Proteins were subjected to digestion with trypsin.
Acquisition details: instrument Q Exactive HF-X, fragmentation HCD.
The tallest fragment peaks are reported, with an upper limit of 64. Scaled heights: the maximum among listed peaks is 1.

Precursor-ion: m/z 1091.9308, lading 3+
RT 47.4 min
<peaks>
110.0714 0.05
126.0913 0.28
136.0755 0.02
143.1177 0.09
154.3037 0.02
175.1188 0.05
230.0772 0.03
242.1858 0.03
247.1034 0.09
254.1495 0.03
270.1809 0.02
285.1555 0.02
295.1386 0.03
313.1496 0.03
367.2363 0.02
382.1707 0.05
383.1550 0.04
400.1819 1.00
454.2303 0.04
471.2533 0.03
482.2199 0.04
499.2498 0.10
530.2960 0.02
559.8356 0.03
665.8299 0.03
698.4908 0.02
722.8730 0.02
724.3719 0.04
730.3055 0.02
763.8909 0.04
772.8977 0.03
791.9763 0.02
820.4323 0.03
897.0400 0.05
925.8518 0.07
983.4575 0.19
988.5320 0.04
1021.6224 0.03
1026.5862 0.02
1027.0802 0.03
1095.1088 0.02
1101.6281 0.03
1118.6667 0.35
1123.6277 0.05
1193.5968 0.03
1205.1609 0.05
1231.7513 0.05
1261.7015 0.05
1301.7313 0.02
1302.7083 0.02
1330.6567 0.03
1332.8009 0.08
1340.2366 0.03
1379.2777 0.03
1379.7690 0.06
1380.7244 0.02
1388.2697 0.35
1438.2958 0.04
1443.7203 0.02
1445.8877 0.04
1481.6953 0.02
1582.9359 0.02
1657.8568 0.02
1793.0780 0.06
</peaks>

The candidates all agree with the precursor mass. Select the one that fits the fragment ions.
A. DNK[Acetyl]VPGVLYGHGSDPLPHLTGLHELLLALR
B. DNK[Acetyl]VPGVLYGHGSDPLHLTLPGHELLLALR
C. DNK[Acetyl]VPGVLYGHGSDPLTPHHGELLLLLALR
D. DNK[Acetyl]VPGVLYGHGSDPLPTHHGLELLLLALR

B, peptide DNK[Acetyl]VPGVLYGHGSDPLHLTLPGHELLLALR. Matching b and y ions: 16 for A, 22 for B, 16 for C and 16 for D.

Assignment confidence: confident, 99%
Peak annotations:
| m/z | ion |
|---|---|
| 175.12 | y1 |
| 698.49 | y6 |
| 1021.62 | y9 |
| 1118.67 | y10 |
| 559.84 | y10++ |
| 1231.75 | y11 |
| 1332.80 | y12 |
| 1445.89 | y13 |
| 1582.94 | y14 |
| 791.98 | y14++ |
| 1793.08 | y16 |
| 897.04 | y16++ |
| 1026.59 | y19++ |
| 1095.11 | y20++ |
| 1123.63 | y21++ |
| 1205.16 | y22++ |
| 1261.70 | y23++ |
| 1388.27 | y26++ |
| 230.08 | b2 |
| 400.18 | b3 |
| 499.25 | b4 |
| 1481.70 | b14 |
| 1101.63 | y10-NH3 |
| 1302.71 | y24-NH3++ |
| 1379.28 | y26-H2O++ |
| 1379.77 | y26-NH3++ |
| 382.17 | b3-H2O |
| 383.16 | b3-NH3 |
| 482.22 | b4-NH3 |
| 471.25 | a4 |
| 242.19 | internal K[Acetyl]V-CO |
| 254.15 | internal VPG |
| 270.18 | internal K[Acetyl]V |
| 285.16 | internal NK[Acetyl] |
| 367.24 | internal K[Acetyl]VP |
| 530.30 | internal PGVLY |
| 110.07 | immonium H |
| 126.09 | immonium K(ac)-NH3 |
| 136.08 | immonium Y |
| 143.12 | immonium K(ac) |
| 1027.08 | y19++ iso1 |